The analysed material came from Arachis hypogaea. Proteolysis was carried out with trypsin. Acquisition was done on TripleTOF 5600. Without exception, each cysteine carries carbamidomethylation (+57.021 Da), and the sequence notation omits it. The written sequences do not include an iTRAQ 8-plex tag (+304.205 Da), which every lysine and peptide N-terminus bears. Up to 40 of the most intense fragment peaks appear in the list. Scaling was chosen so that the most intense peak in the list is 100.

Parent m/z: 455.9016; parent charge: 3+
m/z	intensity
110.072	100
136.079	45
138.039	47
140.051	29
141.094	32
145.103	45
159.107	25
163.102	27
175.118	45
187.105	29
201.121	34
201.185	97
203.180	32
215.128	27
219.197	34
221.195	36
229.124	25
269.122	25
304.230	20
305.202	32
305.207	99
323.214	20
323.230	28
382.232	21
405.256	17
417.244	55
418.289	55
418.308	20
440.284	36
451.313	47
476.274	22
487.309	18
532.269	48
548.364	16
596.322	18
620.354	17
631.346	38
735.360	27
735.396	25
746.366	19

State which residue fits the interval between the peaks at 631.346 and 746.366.
The separation is 115.020, consistent with aspartate (D) at residue mass 115.027.

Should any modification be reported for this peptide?
Nope.

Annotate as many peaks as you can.
418.29 -> b1, 417.24 -> y3, 532.27 -> y4, 175.12 -> y1, 631.35 -> y5, 746.37 -> y6, 487.31 -> b2-H2O, 620.35 -> b3

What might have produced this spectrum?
{"LSDDVDLER": 0.99}

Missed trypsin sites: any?
Count: 0.

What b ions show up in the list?
b1 and b3.

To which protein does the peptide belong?
Cell division cycle protein 48 (Ahy_A08g039356, A0A445BWH0), residues 394 to 402.

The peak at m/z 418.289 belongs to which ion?
The m/z 418.289 peak is b1, meaning the first residue (L), charge 1+.